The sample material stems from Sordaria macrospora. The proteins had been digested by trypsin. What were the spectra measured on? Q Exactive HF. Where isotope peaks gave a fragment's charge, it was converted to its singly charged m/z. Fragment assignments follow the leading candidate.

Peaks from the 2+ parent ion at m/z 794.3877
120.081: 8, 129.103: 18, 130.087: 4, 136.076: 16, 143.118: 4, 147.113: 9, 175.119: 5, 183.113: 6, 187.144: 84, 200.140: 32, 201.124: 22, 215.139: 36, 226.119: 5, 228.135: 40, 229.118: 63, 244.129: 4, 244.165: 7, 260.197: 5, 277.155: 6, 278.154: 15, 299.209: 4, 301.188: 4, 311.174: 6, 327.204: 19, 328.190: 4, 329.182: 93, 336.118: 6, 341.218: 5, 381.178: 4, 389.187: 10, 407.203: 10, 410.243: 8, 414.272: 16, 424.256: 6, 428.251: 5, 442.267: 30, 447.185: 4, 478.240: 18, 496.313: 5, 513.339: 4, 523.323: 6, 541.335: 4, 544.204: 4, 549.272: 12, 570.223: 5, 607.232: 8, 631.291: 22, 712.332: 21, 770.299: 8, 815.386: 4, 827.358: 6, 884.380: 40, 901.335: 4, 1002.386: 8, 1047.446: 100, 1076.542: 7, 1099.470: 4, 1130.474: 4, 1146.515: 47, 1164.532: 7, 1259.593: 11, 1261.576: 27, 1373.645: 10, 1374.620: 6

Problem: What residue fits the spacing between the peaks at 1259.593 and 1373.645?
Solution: Peak-to-peak difference 114.052; matches asparagine (N), residue mass 114.043.

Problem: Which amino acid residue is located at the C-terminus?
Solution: K, lysine.

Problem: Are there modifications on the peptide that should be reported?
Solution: No, there is none to report.

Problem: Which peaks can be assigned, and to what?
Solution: 129.103 is y_1-H2O | 130.087 is y_1-NH3 | 136.076 is immonium Y | 147.113 is y_1 | 187.144 is a_2 | 200.140 is IN-CO internal | 215.139 is b_2 | 228.135 is IN internal | 278.154 is y_2 | 301.188 is a_3 | 311.174 is b_3-H2O | 327.204 is NLV internal | 329.182 is b_3 | 336.118 is YGD internal | 341.218 is INL internal | 389.187 is y_3-H2O | 414.272 is a_4 | 424.256 is b_4-H2O | 442.267 is b_4 | 478.240 is y_4 | 513.339 is a_5 | 523.323 is b_5-H2O | 541.335 is b_5 | 549.272 is y_5 | 712.332 is y_6 | 827.358 is y_7 | 884.380 is y_8 | 1047.446 is y_9 | 1146.515 is y_10 | 1259.593 is y_11 | 1373.645 is y_12

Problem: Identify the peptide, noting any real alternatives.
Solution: TINLVYGDYAAEMK
Assignment confidence: 0.99

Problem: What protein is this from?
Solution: Dipeptidyl peptidase 3 (SMACR_04358, A0A8S9A2N1), residues 306 to 319.